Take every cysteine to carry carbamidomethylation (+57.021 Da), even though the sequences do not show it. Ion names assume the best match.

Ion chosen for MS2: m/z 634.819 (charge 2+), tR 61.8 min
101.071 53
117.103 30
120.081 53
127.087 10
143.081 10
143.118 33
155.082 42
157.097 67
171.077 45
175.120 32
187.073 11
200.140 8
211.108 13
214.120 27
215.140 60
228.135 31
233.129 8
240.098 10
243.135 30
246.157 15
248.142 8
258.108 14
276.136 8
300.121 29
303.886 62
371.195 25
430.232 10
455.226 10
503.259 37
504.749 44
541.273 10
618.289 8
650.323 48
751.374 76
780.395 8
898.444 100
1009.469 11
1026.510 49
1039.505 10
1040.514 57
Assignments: 175.120 -> y1 +R, 246.157 -> y2 +A, 503.259 -> y4 +QE, 650.323 -> y5 +F, 751.374 -> y6 +T, 898.444 -> y7 +F, 1026.510 -> y8 +Q, 243.135 -> b2 +LE, 371.195 -> b3 +Q, 1009.469 -> y8-NH3, 504.749 -> y8-H2O++, 215.140 -> a2, 240.098 -> internal-EQ-H2O, 248.142 -> internal-QF-CO, 258.108 -> internal-EQ, 276.136 -> internal-QF, 101.071 -> imm(Q), 120.081 -> imm(F)
Peptide candidates:
#1 LEQFTFQEAR (99%)
Matched intensity: 56%

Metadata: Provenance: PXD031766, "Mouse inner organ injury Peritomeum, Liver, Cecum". The biological material was derived from Mus musculus. Experimental condition: strain: C57BL/6J; genotype: wild type; material: peritoneum; site: distant wound; treatment: surface matrix labeling with NHS-biotin and distant injury; time: 24 hours post injury; extract: streptavidin pulldown of biotin-labeled matrix. The peptides come from proteins digested with trypsin. Note that the data were acquired on Q Exactive HF with HCD fragmentation.